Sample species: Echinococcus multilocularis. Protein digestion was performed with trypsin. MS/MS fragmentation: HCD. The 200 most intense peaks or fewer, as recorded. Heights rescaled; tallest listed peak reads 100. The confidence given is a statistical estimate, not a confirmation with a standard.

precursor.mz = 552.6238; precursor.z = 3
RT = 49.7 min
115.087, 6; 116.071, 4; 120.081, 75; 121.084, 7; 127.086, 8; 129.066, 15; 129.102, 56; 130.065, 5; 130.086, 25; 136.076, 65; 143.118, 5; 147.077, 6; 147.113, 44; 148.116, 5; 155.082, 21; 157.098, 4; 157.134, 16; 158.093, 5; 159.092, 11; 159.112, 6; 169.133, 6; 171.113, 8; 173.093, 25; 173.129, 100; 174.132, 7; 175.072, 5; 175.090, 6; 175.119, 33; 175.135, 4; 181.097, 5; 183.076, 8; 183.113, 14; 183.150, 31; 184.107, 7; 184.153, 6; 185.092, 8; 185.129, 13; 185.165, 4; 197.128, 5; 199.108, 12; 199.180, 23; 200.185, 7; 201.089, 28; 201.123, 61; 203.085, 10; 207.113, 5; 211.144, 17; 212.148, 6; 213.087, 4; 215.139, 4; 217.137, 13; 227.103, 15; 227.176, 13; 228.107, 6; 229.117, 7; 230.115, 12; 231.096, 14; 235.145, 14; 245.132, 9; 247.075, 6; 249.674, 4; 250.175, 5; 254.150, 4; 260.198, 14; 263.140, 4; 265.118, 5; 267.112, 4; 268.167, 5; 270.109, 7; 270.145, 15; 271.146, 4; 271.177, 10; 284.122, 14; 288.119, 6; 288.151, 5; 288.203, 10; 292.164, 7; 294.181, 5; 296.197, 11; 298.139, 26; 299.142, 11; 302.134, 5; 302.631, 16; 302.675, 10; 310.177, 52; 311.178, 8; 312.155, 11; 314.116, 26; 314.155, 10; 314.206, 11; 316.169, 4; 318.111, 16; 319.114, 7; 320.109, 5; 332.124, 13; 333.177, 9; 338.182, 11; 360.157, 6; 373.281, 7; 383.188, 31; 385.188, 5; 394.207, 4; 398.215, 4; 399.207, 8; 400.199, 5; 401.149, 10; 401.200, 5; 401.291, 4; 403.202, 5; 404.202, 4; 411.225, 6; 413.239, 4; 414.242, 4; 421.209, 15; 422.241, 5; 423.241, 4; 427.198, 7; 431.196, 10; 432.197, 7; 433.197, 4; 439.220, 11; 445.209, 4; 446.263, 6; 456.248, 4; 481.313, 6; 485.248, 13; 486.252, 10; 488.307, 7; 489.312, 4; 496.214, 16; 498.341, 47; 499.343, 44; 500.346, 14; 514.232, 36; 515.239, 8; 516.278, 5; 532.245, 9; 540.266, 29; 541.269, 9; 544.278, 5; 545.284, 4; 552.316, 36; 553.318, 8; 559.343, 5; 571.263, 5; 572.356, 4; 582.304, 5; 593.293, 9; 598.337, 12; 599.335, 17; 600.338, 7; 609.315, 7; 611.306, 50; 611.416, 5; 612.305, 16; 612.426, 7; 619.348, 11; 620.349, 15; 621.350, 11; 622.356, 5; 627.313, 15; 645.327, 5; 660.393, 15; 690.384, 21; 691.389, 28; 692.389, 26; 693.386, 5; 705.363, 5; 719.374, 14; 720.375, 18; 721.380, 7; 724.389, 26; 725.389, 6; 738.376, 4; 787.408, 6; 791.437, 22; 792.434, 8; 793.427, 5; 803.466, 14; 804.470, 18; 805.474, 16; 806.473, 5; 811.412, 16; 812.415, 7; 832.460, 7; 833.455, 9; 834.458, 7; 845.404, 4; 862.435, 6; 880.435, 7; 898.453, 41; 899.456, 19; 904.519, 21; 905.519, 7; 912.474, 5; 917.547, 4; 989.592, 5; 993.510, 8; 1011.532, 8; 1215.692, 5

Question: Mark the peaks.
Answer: {"147.113": "y1+", "310.177": "y2+", "439.220": "y3+", "540.266": "y4+", "611.306": "y5+", "724.389": "y6+", "811.412": "y7+", "898.453": "y8+", "1011.532": "y9+", "201.089": "b2+", "332.124": "b3+", "445.209": "b4+", "532.245": "b5+", "645.327": "b6+", "129.102": "y1-H2O+", "130.086": "y1-NH3+", "292.164": "y2-H2O+", "147.077": "y2-NH3++", "421.209": "y3-H2O+", "593.293": "y5-H2O+", "880.435": "y8-H2O+", "183.076": "b2-H2O+", "314.116": "b3-H2O+", "427.198": "b4-H2O+", "514.232": "b5-H2O+", "627.313": "b6-H2O+", "173.093": "a2+", "296.197": "internal LSI-H2O", "302.134": "internal ATE", "314.206": "internal LSI", "316.169": "internal AML", "403.202": "internal AMLS", "136.076": "Imm-Y", "148.116": "y1+ iso1", "311.178": "y2+ iso1", "515.239": "b5-H2O+ iso1", "541.269": "y4+ iso1", "612.305": "y5+ iso1", "725.389": "y6+ iso1", "812.415": "y7+ iso1", "899.456": "y8+ iso1"}

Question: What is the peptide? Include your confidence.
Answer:
* EAMLSIISSLATEYK [0.99]
Another precursor seems to contribute: GATPIPEALLAMDLLK (3+), giving b2+ 129.066, b3+ 230.115, y2+ 260.198, y3+ 373.281, y4+ 488.307, y5+ 619.348, y6+ 690.384, y7+ 803.466